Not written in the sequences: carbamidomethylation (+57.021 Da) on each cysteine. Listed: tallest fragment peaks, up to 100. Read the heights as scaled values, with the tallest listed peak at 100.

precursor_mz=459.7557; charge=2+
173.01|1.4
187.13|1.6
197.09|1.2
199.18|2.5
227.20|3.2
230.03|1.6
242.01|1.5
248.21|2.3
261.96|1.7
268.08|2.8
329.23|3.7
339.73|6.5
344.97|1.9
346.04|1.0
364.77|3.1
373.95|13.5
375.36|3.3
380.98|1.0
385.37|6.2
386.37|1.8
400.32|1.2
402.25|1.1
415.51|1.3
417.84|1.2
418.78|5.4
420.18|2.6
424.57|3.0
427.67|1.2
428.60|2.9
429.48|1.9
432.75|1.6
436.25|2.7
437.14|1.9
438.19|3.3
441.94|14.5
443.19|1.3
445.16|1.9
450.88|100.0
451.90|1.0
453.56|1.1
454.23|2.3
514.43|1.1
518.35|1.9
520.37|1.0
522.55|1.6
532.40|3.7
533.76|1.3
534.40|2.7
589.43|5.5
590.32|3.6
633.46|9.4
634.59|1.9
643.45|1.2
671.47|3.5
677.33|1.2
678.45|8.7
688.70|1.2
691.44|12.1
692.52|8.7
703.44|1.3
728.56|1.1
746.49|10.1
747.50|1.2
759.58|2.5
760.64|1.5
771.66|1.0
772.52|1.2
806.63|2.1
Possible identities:
* ATLTFHTK | near certain, 99%
PTMs: none
Elemental formula: C42H67N11O12
Matched intensity: 51%
Bond coverage: 5 of 7
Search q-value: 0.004
Measured neutral mass: 917.497 Da
Identified fragments:
* 450.88 = precursor-H2O++
* 373.95 = y6++
* 746.49 = y6
* 633.46 = y5
* 385.37 = y3
* 532.40 = y4
* 671.47 = b6
* 534.40 = b5
* 248.21 = y2
* 634.59 = y5 isotope
* 386.37 = y3 isotope
* 747.50 = y6 isotope

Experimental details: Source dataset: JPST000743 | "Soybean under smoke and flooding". Gel-free/label-free proteomics of soybean root including hypocotyl; protein extraction, tryptic digestion, nanoLC-MS/MS on an LTQ Orbitrap. Recorded for this sample: organism: Glycine max. Protease for the digest: trypsin. Mass spectrometer used: LTQ Orbitrap. The fragment scans are low resolution (about ±0.5 m/z).